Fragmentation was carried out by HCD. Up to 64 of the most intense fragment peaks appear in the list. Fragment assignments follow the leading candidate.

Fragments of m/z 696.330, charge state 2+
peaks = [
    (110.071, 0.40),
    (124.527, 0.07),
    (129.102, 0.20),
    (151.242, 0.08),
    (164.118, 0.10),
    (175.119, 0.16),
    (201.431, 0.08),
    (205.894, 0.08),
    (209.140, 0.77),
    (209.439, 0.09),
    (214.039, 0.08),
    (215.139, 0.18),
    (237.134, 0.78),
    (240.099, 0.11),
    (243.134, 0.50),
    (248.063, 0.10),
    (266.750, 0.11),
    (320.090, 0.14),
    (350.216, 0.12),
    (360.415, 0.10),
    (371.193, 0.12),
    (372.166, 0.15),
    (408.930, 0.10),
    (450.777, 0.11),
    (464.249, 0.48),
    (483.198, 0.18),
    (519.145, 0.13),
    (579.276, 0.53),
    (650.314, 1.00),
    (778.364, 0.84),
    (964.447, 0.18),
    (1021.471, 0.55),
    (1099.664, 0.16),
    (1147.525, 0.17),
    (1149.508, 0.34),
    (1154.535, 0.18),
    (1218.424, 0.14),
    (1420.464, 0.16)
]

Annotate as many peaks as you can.
y1 175.119, y4 464.249, y5 579.276, y6 650.314, y7 778.364, y8 964.447, y9 1021.471, y10 1149.508, b2 243.134, b3 371.193, a2 215.139, internal QGW 372.166

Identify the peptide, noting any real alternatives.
{"LEQGWQADSTTR": "secure"}

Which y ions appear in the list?
y1, y4, y5, y6, y7, y8, y9 and y10.